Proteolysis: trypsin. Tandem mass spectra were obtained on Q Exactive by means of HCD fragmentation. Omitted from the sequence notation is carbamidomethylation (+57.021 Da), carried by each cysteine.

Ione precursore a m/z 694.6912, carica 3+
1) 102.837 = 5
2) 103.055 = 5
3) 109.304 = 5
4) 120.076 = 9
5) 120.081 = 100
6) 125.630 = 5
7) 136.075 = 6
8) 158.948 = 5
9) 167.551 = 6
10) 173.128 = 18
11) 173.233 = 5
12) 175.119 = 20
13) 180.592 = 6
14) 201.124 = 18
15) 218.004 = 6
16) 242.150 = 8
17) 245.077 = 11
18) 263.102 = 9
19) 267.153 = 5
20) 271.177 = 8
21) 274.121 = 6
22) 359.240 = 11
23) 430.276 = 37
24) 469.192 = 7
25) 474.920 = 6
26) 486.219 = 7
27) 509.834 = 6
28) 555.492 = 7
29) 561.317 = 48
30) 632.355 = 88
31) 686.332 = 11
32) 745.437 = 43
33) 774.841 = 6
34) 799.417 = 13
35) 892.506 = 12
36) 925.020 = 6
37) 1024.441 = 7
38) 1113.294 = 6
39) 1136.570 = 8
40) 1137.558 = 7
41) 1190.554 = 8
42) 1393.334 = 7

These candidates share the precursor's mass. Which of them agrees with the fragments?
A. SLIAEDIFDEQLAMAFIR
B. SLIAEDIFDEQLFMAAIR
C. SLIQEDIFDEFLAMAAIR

Result: C, SLIQEDIFDEFLAMAAIR. b and y ions matched in the spectrum: 2 for A, 5 for B and 12 for C.

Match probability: 0.99
Peak labels:
m/z 175.119: y1
m/z 359.240: y3
m/z 430.276: y4
m/z 561.317: y5
m/z 632.355: y6
m/z 745.437: y7
m/z 892.506: y8
m/z 1136.570: y10
m/z 201.124: b2
m/z 686.332: b6
m/z 799.417: b7
m/z 1190.554: b10
m/z 271.177: y2-NH3
m/z 173.128: a2
m/z 242.150: int(IQ)
m/z 245.077: int(ED)
m/z 263.102: int(FD)
m/z 274.121: int(AMA)
m/z 486.219: int(IQED)
m/z 120.081: immonium F